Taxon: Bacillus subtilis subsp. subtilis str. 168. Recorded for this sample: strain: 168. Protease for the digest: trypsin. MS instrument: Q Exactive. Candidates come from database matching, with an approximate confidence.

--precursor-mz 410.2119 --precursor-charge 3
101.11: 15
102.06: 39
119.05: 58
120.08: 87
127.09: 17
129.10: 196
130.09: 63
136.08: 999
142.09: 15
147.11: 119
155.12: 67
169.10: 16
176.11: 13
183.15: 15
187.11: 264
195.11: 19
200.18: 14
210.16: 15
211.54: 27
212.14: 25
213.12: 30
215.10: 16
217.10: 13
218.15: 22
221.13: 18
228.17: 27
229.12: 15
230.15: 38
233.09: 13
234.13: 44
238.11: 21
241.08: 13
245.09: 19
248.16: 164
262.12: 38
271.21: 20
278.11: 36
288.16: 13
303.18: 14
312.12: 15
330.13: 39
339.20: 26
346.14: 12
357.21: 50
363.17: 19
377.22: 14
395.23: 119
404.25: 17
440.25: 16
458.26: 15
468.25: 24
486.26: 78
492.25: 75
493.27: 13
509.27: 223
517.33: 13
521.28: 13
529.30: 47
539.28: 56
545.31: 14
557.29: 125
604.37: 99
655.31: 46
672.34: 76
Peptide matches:
1) KVEEAYNFTK: 0.99
PTMs: none | Molecular formula: C56H85N13O18 | Mass error: +0.3 ppm | Intensity explained: 76% | Cleavages seen: 8 of 9 | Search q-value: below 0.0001 | Source protein: Small ribosomal subunit protein uS2 (rpsB, P21464) | Position in protein: 49-58 | Precursor neutral mass: 1227.614 Da | Order not fixed by the main ion series: K1-V2
Fragment ions:
136.08  imm Y
509.27  y4
129.10  y1-18
248.16  y2
557.29  b5
395.23  y3
147.11  y1
120.08  imm F
486.26  b4
672.34  y5
492.25  y4-17
130.09  y1-17
539.28  b5-18
357.21  b3
529.30  a5
655.31  y5-17
234.13  internal NF-28
102.06  imm E
330.13  internal EEA
230.15  y2-18
262.12  internal NF
278.11  internal YN
228.17  b2
339.20  b3-18
468.25  b4-18
363.17  internal NFT
458.26  a4
229.12  internal VE
312.12  internal EEA-18
210.16  b2-18
101.11  a1
200.18  a2
377.22  y3-18